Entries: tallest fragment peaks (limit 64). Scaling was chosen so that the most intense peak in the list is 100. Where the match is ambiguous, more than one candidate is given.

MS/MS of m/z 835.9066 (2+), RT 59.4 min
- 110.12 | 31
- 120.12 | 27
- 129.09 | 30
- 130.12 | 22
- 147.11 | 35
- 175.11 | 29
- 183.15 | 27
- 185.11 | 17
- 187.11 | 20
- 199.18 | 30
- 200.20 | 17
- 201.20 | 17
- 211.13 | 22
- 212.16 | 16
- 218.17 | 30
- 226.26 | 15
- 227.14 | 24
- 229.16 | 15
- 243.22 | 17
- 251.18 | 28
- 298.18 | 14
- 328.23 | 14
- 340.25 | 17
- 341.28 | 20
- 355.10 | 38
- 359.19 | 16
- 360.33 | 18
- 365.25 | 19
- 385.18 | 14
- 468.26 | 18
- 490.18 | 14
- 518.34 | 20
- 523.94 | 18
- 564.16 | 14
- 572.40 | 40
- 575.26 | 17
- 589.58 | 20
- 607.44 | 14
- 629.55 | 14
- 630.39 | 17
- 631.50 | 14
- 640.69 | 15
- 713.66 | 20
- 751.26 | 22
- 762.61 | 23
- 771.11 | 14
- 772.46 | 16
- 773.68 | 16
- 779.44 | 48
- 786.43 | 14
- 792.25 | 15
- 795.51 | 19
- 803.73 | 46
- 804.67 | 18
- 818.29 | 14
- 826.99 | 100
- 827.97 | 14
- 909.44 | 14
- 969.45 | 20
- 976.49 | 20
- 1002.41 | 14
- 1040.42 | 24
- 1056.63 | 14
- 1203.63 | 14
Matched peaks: y1 +K = 147.11; y2 +A = 218.17; y3 +F = 365.25; y5 +LE = 607.44; y7 +GS = 751.26; y9 +AM(ox) = 969.45; y10 +A = 1040.42; y11 +Y = 1203.63; y14²⁺ +PEQ = 779.44; b2 +IP = 211.13; b3 +E = 340.25; b4 +Q = 468.26; y1-H2O = 129.09; a2 = 183.15; precursor-H2O²⁺ = 826.99; imm F = 120.12
Leading candidate: IPEQYAAM(ox)GSLEFAK
Probability: 99%
Share of listed intensity explained: 33%; Cleavages seen: 11 of 14; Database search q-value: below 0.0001; Neutral mass: 1669.799 Da; Residues whose order the peaks leave open: A7-M8, G9-S10, L11-E12

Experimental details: Organism of origin: Salmonella phage SPN3US. Recorded for this sample: material: cells; medium: M9CA medium with glucose. Proteolysis: trypsin. Source instrument: Orbitrap Fusion Lumos. MS2 resolution: low (0.5 m/z tolerance).